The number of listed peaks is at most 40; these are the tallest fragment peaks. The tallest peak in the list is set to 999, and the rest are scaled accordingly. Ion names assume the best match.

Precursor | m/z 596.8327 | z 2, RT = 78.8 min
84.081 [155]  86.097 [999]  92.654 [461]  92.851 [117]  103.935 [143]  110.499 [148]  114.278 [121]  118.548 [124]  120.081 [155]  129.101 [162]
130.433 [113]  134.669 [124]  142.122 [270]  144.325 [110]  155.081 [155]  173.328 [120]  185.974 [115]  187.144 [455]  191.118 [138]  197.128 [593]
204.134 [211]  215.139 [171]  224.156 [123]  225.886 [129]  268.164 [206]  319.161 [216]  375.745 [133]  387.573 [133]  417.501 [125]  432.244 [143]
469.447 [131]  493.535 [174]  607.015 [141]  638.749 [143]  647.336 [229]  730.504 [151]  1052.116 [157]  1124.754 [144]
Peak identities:
84.081,imm. K-NH3
86.097,imm. L/I
129.101,y1-H2O
204.134,y2
319.161,y3
432.244,y4
Best candidate: KADVLAYLDGK
Posterior probability: 90%
Also possible: -
Elemental formula: C54H89N13O17
Monoisotopic mass: 1191.6499 Da
Matched intensity: 25%
Bonds covered: 3 of 10
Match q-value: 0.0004
From protein: Amine oxidase (AOC3, A0A671UNM2)
Protein positions: 157-167
Taxon: Sparus aurata

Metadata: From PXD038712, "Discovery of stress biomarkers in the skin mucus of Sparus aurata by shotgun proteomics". The sample under study is from Sparus aurata. Sample conditions: material: skin mucus; treatment: hypoxia. The enzyme used for digestion was trypsin. Note that the instrument was Q Exactive.